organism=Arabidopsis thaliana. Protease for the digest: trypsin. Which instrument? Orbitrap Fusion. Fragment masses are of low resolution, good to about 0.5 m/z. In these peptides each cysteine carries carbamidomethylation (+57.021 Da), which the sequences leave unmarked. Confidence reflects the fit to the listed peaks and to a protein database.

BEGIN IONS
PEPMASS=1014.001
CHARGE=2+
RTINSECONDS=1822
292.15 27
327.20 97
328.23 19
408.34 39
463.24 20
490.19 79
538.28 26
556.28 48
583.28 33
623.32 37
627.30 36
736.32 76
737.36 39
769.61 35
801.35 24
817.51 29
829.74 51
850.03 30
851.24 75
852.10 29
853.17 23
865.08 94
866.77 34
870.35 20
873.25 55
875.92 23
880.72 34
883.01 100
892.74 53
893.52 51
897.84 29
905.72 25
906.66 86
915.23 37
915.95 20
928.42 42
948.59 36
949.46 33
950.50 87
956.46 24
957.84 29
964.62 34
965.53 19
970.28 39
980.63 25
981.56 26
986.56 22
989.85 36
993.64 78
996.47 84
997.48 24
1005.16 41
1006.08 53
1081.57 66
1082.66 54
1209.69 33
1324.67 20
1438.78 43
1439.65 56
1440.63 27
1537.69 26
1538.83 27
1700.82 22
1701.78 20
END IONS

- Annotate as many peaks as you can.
  327.20: b(3), 408.34: y(4), 490.19: b(4), 623.32: y(6), 736.32: y(7), 737.36: y(7) 13C, 769.61: y(14)++, 801.35: b(7)-NH3, 851.24: y(8) or y(15)++, 915.23: y(16)++, 928.42: b(8)-H2O, 964.62: y(17)++, 980.63: y(9), 1005.16: p-H2O++, 1081.57: y(10), 1082.66: y(10) 13C, 1209.69: y(11), 1324.67: y(12), 1438.78: y(13), 1537.69: y(14), 1538.83: y(14) 13C, 1700.82: y(15), 1701.78: y(15) 13C

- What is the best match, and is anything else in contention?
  {"VVQYVNDKTEDLSQSSSK": "99%"}